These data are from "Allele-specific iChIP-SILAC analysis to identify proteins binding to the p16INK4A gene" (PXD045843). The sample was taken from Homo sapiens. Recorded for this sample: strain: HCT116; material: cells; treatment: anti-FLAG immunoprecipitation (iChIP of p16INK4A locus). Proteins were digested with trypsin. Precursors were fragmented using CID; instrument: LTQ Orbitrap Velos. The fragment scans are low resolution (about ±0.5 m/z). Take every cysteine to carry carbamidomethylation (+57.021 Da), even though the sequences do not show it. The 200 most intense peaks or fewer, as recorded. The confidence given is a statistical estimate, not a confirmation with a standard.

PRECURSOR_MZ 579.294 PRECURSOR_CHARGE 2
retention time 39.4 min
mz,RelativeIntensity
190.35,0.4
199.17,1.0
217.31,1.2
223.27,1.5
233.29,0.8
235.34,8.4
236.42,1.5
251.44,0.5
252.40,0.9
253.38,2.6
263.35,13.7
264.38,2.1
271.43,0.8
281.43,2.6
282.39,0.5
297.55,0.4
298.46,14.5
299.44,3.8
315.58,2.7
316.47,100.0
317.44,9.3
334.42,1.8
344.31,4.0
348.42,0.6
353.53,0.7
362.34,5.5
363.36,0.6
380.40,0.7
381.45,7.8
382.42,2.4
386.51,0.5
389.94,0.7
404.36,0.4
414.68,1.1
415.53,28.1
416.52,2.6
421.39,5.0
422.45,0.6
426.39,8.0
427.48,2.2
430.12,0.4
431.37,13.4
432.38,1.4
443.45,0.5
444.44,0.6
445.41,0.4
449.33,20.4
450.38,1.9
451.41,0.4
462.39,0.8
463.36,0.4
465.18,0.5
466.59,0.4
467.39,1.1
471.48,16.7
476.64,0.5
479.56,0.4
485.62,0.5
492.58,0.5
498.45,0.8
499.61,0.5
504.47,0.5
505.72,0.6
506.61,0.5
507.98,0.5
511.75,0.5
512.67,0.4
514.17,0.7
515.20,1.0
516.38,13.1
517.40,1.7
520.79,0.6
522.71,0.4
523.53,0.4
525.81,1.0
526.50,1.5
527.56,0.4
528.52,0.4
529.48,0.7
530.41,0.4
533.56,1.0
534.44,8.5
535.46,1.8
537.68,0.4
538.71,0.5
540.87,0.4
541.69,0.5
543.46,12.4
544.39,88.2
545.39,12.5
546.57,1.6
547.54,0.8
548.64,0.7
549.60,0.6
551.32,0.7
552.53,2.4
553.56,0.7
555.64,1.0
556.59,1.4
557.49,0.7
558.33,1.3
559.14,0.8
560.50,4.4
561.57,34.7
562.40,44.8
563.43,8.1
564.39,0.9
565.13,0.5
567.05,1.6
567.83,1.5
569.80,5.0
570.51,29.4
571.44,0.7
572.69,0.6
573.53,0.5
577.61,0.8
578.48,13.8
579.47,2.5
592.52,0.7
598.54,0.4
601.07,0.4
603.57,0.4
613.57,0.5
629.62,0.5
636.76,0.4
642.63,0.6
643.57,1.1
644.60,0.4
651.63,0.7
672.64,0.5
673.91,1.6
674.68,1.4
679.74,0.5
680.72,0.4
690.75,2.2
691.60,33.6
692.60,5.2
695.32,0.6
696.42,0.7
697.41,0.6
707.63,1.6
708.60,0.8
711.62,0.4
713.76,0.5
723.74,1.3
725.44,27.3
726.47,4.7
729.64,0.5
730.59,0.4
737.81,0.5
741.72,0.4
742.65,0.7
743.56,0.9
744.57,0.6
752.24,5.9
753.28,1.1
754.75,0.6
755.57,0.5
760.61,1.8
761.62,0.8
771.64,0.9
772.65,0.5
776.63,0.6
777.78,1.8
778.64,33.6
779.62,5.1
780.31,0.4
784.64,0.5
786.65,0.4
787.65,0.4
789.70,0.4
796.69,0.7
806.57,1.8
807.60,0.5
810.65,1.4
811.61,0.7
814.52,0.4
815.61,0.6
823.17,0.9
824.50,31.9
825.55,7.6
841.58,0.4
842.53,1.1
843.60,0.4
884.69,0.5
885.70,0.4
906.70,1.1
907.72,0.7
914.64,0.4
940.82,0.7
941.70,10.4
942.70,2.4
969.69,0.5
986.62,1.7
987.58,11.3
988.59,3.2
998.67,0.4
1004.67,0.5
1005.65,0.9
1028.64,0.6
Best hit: ESYSIYVYK[+6.0201]
Reliability: firm
Modified residues: a heavy SILAC label on K9 | Chemical formula: C49[13C]6H78N10O17 | Calculated monoisotopic mass: 1156.5748 Da | Share of listed intensity explained: 50% | Bonds covered: 5 of 8 | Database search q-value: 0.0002 | Observed mass: 1156.573 Da | Order not shown by the fragments: E1-S2, I5-Y6, Y8-K9
What each peak is: y2 = 316.47 | y3 = 415.53 | y5 = 691.60 | y6 = 778.64 | y7 = 941.70 | y7^2 = 471.48 | y4-H2O = 560.50 | b3-H2O = 362.34 | b4-H2O = 449.33 | b5-H2O = 562.40 | b6-H2O = 725.44 | b7-H2O = 824.50 | b8-H2O = 987.58 | a5 = 552.53 | precursor-H2O^2 = 570.51 | b3-H2O M+1 = 363.36 | y3 M+1 = 416.52 | b4-H2O M+1 = 450.38 | b5-H2O M+1 = 563.43 | y5 M+1 = 692.60 | y6 M+1 = 779.62 | y7 M+1 = 942.70 | b8-H2O M+1 = 988.59